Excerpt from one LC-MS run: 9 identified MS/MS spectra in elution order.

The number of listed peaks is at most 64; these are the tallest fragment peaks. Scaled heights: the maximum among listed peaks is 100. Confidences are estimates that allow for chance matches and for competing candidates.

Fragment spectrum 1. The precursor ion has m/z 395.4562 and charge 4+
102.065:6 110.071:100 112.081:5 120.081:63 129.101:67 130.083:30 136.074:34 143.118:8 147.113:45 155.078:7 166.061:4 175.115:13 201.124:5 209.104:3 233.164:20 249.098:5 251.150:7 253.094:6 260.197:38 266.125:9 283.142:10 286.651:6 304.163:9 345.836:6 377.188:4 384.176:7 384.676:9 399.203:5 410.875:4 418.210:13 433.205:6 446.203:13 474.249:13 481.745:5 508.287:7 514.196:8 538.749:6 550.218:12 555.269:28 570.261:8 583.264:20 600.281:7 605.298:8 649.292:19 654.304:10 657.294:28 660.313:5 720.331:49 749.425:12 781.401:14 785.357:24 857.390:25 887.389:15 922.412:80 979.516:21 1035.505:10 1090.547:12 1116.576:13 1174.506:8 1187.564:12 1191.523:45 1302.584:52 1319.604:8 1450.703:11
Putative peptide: KGNYHAVYRDDLK, 0.90
Annotated peaks: 110.071 imm H | 129.101 y(1)-H2O | 136.074 imm Y | 147.113 y(1) | 260.197 y(2) | 283.142 b(3)-NH3 | 377.188 b(7)-NH3++ | 446.203 b(4)-NH3 | 481.745 y(8)-NH3++ | 583.264 b(5)-NH3 | 600.281 b(5) | 654.304 b(6)-NH3 | 660.313 b(11)++ | 979.516 y(8) | 1116.576 y(9) | 1187.564 b(10)-NH3 | 1302.584 b(11)-NH3 | 1319.604 b(11) | 1450.703 y(12)

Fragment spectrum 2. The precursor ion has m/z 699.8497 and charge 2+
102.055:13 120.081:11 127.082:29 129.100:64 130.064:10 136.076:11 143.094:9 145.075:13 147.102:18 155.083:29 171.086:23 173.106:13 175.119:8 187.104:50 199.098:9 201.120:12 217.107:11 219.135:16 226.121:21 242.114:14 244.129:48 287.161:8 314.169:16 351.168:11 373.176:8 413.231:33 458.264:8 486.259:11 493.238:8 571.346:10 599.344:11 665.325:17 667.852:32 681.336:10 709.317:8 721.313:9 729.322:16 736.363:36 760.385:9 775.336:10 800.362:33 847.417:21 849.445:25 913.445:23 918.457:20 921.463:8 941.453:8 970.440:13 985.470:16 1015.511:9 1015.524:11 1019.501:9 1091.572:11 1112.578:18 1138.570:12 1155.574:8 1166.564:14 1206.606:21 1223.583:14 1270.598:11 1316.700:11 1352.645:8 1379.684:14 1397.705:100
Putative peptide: KDELIASYQGM(ox)K, 0.99
Annotated peaks: 102.055 imm E | 136.076 imm Y | 226.121 b(2)-H2O | 244.129 b(2) | 351.168 y(3) | 373.176 b(3) | 458.264 a(4) | 486.259 b(4) | 571.346 a(5) | 599.344 b(5) | 665.325 y(6)-CH4SO | 667.852 parent-CH4SO++ | 729.322 y(6) | 736.363 y(7)-CH4SO | 800.362 y(7) | 849.445 y(8)-CH4SO | 913.445 y(8) | 1091.572 y(10)-CH4SO | 1155.574 y(10) | 1206.606 y(11)-CH4SO | 1270.598 y(11)

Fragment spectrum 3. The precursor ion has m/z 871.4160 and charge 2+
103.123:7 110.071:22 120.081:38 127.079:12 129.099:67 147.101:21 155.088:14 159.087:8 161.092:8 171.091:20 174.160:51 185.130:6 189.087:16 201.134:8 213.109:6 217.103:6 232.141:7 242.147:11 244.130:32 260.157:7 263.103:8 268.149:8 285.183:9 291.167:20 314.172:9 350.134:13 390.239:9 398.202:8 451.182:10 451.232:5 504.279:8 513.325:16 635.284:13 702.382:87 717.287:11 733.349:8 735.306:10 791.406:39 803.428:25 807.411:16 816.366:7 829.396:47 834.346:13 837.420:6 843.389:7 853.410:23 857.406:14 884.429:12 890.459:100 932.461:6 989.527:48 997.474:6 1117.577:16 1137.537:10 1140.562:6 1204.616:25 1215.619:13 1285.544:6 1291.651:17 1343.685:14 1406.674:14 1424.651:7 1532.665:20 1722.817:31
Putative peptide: TSFDSSQVSTPTNVGSK, 0.99
Annotated peaks: 120.081 imm F | 161.092 a(2) | 189.087 b(2) | 244.130 internal VGS | 291.167 y(3) | 350.134 internal SFD | 390.239 y(4) | 451.182 b(4) | 504.279 y(5) | 702.382 y(7) | 803.428 y(8) | 890.459 y(9) | 989.527 y(10) | 1117.577 y(11) | 1204.616 y(12) | 1291.651 y(13) | 1406.674 y(14)

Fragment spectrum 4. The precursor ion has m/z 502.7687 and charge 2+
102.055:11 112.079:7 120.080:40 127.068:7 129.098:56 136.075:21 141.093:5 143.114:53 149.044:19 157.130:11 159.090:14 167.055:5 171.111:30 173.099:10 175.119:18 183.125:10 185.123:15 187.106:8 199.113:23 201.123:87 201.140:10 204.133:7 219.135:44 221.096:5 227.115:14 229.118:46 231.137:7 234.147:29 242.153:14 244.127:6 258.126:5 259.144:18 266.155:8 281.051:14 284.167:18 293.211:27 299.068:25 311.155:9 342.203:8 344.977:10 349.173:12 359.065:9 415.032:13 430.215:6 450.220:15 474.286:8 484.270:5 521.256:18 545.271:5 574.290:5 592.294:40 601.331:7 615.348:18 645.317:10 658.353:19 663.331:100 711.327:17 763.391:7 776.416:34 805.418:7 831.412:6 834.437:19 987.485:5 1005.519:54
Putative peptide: DLIAAATDSK, 0.99
Annotated peaks: 201.123 a(2) | 229.118 b(2) | 234.147 y(2) | 244.127 internal AAT | 342.203 b(3) | 349.173 y(3) | 450.220 y(4) | 521.256 y(5) | 574.290 y(6)-H2O | 592.294 y(6) | 645.317 y(7)-H2O | 663.331 y(7) | 776.416 y(8)

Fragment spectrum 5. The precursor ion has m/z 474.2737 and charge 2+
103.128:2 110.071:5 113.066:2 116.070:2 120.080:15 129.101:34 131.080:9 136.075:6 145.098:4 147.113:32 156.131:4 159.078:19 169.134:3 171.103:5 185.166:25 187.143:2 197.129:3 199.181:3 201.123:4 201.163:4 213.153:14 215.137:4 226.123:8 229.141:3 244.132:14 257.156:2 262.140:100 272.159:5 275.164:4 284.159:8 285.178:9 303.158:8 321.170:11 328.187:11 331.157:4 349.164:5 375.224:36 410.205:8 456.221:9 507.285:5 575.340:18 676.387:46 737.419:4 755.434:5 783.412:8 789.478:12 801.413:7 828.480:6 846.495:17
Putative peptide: TGLTSLIDK, 0.99
Annotated peaks: 129.101 y(1)-H2O | 131.080 a(2) | 147.113 y(1) | 159.078 b(2) | 187.143 internal LT-CO | 197.129 internal LT-H2O | 201.123 internal SL | 215.137 internal LT | 244.132 y(2)-H2O | 262.140 y(2) | 272.159 b(3) | 375.224 y(3) | 575.340 y(5) | 676.387 y(6) | 783.412 b(8)-H2O | 789.478 y(7) | 828.480 y(8)-H2O | 846.495 y(8)

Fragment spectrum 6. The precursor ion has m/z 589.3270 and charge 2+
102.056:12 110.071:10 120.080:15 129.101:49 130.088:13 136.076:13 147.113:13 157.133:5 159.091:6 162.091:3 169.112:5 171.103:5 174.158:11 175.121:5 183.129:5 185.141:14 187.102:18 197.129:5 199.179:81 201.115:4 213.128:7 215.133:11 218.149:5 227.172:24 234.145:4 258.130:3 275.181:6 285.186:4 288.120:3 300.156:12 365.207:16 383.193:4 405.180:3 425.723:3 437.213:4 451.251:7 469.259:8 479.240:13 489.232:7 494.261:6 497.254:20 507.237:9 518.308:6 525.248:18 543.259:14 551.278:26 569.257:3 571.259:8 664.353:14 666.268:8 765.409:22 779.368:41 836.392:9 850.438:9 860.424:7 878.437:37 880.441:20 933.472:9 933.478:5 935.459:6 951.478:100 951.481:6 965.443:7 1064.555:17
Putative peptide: IIADTLGEFAK, 0.99
Annotated peaks: 102.056 imm E | 120.080 imm F | 129.101 y(1)-H2O | 130.088 y(1)-NH3 | 147.113 y(1) | 199.179 a(2) | 218.149 y(2) | 227.172 b(2) | 288.120 internal ADT | 300.156 internal IAD | 494.261 y(4) | 551.278 y(5) | 765.409 y(7) | 880.441 y(8) | 933.472 y(9)-H2O | 951.478 y(9) | 1064.555 y(10)

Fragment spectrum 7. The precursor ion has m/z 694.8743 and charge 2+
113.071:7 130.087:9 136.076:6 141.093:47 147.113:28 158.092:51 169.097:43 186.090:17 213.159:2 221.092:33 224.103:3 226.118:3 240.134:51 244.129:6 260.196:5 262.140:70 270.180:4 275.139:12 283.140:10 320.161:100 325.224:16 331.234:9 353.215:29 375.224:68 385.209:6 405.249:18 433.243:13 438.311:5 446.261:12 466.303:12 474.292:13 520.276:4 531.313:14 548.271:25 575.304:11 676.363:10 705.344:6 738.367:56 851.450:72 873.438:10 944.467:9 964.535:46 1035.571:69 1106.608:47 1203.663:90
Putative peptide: NAPAALLYEDALK, 0.99
Annotated peaks: 130.087 y(1)-NH3 | 136.076 imm Y | 147.113 y(1) | 158.092 a(2) | 169.097 internal AP | 186.090 b(2) | 240.134 internal APA | 260.196 y(2) | 283.140 b(3) | 331.234 y(3) | 446.261 y(4) | 466.303 internal PAALL | 575.304 y(5) | 738.367 y(6) | 851.450 y(7) | 964.535 y(8) | 1035.571 y(9) | 1106.608 y(10) | 1203.663 y(11)

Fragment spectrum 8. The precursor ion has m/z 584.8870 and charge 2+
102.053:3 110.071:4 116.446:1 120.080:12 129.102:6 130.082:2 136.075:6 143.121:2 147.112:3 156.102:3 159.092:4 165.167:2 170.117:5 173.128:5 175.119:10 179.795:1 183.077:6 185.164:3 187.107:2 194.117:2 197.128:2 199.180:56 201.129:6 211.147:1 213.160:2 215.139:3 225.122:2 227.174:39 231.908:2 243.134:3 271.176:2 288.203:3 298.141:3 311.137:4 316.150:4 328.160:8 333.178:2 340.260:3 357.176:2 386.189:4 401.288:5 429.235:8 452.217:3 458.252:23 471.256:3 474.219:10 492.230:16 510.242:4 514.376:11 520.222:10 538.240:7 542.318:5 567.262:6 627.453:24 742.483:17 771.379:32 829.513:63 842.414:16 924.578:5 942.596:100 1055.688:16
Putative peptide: ILLSDIIILR, 0.99
Annotated peaks: 175.119 y(1) | 199.180 a(2) | 227.174 b(2) | 271.176 y(2)-NH3 | 288.203 y(2) | 298.141 internal LSD-H2O | 316.150 internal LSD | 340.260 b(3) | 401.288 y(3) | 429.235 internal LLSD | 514.376 y(4) | 542.318 b(5) | 627.453 y(5) | 742.483 y(6) | 829.513 y(7) | 924.578 y(8)-H2O | 942.596 y(8) | 1055.688 y(9)

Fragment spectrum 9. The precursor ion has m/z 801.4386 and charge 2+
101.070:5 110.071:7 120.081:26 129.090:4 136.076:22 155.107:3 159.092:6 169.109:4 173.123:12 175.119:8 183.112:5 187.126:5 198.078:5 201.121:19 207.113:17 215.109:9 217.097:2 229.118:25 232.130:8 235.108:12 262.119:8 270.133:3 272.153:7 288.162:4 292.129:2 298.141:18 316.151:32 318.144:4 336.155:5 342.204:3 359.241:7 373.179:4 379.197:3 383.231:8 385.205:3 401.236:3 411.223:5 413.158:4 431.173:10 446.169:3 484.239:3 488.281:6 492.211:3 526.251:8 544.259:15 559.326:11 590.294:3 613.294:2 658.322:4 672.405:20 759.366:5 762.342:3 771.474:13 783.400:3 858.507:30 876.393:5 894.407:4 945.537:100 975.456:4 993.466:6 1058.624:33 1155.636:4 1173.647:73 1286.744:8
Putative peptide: LDSIDISSVLAEAIR, 0.99
Annotated peaks: 175.119 y(1) | 201.121 a(2) | 229.118 b(2) | 298.141 b(3)-H2O | 316.151 b(3) | 342.204 internal IDI | 359.241 y(3) | 411.223 b(4)-H2O | 488.281 y(4) | 526.251 b(5)-H2O | 544.259 b(5) | 559.326 y(5) | 672.405 y(6) | 771.474 y(7) | 858.507 y(8) | 945.537 y(9) | 1058.624 y(10) | 1155.636 y(11)-H2O | 1173.647 y(11) | 1286.744 y(12)

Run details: The peptides come from proteins digested with trypsin.